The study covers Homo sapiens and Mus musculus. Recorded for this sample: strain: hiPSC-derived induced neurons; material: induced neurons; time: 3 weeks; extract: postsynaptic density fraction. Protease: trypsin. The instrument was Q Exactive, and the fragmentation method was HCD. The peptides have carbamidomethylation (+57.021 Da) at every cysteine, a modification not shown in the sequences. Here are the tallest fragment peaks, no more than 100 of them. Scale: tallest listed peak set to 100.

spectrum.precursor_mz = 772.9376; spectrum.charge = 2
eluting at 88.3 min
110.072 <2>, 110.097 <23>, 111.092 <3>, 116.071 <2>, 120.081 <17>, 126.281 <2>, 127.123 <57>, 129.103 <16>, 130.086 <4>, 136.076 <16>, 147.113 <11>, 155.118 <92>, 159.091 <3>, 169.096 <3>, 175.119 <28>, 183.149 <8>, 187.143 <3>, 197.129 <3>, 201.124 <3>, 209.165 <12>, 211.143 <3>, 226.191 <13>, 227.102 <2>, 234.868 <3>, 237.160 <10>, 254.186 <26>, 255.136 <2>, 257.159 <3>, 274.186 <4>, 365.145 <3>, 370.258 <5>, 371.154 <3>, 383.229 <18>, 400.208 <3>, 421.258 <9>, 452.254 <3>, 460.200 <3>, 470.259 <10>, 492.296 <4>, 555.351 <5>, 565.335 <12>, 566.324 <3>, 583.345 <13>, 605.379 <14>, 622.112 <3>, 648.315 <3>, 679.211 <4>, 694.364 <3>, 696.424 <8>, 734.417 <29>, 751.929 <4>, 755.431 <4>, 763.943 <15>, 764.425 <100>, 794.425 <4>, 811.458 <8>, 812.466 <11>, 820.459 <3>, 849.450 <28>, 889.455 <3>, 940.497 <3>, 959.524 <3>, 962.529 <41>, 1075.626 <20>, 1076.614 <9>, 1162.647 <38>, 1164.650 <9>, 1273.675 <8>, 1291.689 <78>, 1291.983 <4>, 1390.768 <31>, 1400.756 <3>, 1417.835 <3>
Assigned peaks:
175.119: y1+
274.186: y2+
421.258: y3+
492.296: y4+
605.379: y5+
734.417: y6+
849.450: y7+
962.529: y8+
1075.626: y9+
1162.647: y10+
1291.689: y11+
1390.768: y12+
155.118: b1+
254.186: b2+
383.229: b3+
470.259: b4+
583.345: b5+
696.424: b6+
811.458: b7+
940.497: b8+
257.159: y2-NH3+
1273.675: y11-H2O+
237.160: b2-NH3+
452.254: b4-H2O+
565.335: b5-H2O+
566.324: b5-NH3+
794.425: b7-NH3+
127.123: a1+
226.191: a2+
555.351: a5+
763.943: p-H2O++
764.425: p-NH3++
201.124: SL internal
120.081: immonium F
Putative peptide: [+26.0157]-KVESLLDELAFVR
Estimated confidence: 0.85
Mods: an acetaldehyde adduct on the N-terminus | Theoretical neutral mass: 1543.8610 Da | Mass error: -0.2 ppm | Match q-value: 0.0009 | Measured neutral mass: 1543.861 Da | Residues whose order the peaks leave open: none